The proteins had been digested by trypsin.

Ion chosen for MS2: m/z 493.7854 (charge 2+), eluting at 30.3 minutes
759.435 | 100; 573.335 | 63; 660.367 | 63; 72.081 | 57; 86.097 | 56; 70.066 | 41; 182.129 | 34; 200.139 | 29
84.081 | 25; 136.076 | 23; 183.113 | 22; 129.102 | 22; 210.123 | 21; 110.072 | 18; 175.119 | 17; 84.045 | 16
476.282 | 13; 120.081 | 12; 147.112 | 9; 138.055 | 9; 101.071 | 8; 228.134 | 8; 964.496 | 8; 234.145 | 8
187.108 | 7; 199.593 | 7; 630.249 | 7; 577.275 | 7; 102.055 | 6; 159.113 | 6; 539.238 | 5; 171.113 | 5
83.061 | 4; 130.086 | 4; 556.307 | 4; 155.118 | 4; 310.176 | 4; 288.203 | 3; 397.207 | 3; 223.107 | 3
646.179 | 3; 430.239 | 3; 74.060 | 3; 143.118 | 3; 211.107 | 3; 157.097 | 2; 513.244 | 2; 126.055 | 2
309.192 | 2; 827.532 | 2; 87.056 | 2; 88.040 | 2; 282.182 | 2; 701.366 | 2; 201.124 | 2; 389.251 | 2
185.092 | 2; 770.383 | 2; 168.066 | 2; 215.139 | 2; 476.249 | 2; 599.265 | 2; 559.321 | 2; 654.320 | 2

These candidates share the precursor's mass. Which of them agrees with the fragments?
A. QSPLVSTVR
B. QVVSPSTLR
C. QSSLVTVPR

B.

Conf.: 0.99
Identified fragments:
70.07  immonium P
72.08  immonium V
74.06  immonium T
84.05  immonium Q-NH3
86.10  immonium L/I
101.07  a1
157.10  internal SP-CO
159.11  internal VS-CO
175.12  y1
185.09  internal SP
187.11  internal VS
200.14  a2
210.12  b2-H2O
211.11  b2-NH3
215.14  internal TL
228.13  b2
288.20  y2
309.19  b3-H2O
310.18  b3-NH3
389.25  y3
397.21  b4-NH3
476.28  y4
556.31  y5-NH3
573.34  y5
660.37  y6
759.44  y7